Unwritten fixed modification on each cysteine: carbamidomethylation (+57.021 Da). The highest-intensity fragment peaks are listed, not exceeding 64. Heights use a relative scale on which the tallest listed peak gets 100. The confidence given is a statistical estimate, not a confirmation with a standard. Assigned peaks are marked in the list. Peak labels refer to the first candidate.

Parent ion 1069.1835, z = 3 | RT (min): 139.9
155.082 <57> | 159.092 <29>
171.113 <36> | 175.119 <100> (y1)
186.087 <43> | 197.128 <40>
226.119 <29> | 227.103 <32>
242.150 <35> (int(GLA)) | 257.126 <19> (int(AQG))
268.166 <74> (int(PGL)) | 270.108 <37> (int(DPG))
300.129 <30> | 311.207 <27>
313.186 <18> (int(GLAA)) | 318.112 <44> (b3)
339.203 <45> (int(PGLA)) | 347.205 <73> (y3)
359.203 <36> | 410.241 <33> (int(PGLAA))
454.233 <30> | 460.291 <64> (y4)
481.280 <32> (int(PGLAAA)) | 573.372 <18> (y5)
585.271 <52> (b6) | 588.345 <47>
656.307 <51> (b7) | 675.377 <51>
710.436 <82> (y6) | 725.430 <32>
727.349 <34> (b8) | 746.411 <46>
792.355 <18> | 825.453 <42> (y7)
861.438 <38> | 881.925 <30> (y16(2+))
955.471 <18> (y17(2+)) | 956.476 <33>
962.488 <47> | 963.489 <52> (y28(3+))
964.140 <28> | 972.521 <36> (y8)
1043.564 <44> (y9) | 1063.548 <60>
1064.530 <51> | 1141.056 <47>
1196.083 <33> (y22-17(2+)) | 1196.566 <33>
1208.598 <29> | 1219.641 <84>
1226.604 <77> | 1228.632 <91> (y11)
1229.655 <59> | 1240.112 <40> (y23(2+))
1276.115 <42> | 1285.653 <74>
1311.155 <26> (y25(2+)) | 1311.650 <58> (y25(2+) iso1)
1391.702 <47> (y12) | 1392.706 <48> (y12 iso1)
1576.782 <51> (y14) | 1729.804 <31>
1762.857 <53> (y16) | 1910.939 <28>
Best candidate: MADPGLAAAQGLEAFGEGQYGQAFDHLLTAR
Probability correct: 99%
Modifications: none | Elemental formula: C141H213N39O45S | Theoretical neutral mass: 3204.5298 Da | Error: -0.4 ppm | Bond coverage: 17 of 30 | From protein: Tetratricopeptide repeat protein 38 (SPO2887, Q5LPG1) | Residues: 352-382 | Observed mass: 3204.529 Da

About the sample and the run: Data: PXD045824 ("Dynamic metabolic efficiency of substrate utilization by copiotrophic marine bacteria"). The study's record names Alteromonas macleodii and Ruegeria pomeroyi DSS-3. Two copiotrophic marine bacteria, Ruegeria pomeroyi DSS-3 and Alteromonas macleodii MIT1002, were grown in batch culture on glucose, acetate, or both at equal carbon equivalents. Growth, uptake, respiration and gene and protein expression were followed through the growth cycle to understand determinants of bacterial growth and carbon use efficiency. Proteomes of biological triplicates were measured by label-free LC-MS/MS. Conditions of this sample: strain: DSS-3; material: cells; medium: glucose + acetate. Protease: trypsin. The spectra were recorded on Orbitrap Fusion.